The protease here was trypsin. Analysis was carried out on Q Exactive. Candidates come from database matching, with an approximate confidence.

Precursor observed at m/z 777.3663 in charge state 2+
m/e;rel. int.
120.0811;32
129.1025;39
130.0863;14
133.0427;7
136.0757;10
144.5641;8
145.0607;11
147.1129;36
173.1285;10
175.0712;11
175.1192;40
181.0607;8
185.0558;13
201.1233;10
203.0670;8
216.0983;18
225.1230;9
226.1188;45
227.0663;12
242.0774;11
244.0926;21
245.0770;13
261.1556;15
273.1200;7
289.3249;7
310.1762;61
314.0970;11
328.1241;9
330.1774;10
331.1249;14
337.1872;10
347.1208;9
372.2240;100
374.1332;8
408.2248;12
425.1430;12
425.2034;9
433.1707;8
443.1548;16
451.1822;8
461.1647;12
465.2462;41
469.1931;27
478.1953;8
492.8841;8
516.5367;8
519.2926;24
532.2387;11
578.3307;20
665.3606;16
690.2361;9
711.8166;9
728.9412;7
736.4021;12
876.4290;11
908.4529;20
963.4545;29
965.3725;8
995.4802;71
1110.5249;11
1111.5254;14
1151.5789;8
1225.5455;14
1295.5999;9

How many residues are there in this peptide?
Residues: 13.

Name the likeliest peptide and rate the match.
LSQDFSNDQFPQK (0.99)

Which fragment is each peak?
F immonium 120.0811 | y1-H2O 129.1025 | y1-NH3 130.0863 | y1 147.1129 | a2 173.1285 | b2 201.1233 | int SQD 331.1249 | y3 372.2240 | int SQDF 478.1953 | y4 519.2926 | y12-H2O++ 711.8166 | y7 876.4290 | y8 963.4545 | y9 1110.5249 | y9 isotope 1111.5254 | y10 1225.5455

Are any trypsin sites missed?
Missed cleavages: none.

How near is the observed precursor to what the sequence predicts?
The expected m/z is 777.3652, making the error +1.5 ppm.